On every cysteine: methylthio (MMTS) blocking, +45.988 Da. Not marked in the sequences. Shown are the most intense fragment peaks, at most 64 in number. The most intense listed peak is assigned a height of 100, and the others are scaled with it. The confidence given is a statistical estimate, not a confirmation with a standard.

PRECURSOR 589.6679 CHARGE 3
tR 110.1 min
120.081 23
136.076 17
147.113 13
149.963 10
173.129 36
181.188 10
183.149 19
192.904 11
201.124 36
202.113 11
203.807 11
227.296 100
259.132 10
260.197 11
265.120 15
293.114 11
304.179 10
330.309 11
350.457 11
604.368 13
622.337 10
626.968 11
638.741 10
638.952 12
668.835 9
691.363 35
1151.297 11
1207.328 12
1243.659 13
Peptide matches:
  SLLPLPGGDLLTGGTDLK: 90%
Modified residues: none
Precursor mass error: -0.4 ppm
Intensity explained: 30%
Cleavages seen: 5 of 17
Precursor neutral mass: 1765.982 Da
Residues whose order the peaks leave open: S1-L2, L3-L5, P6-L11, T12-D16
Annotation: 173.129 = a2, 201.124 = b2, 691.363 = y7, 1243.659 = y13, 147.113 = y1, 260.197 = y2, 622.337 = y13(2+)

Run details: Biological source: Arabidopsis thaliana. The sample: strain: Col-0; material: seedlings, 7-day-old; extract: streptavidin pull-down of biotinylated proteins, on-bead trypsin digest. Protein digestion was performed with trypsin. Spectra were acquired by HCD fragmentation; the instrument was Orbitrap Exploris 480.